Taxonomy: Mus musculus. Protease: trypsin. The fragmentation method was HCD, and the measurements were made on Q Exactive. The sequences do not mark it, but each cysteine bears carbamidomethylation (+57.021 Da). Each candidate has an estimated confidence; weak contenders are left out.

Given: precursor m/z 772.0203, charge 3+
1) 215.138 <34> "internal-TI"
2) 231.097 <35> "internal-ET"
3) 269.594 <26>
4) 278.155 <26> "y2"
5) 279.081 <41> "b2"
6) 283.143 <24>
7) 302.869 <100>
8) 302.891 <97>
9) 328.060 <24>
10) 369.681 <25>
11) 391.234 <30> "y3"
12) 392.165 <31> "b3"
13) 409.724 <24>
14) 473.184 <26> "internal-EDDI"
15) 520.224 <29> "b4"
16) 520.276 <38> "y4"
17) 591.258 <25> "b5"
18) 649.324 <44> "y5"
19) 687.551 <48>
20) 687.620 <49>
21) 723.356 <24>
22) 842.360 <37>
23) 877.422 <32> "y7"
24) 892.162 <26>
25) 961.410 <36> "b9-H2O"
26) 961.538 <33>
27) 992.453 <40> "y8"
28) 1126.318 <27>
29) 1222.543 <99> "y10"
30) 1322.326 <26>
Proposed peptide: M[Oxidation]MLQATGETITEDDIEELMK (0.55); else MM[Oxidation]LQATGETITEDDIEELMK (0.40)
Protein's organism: Mus musculus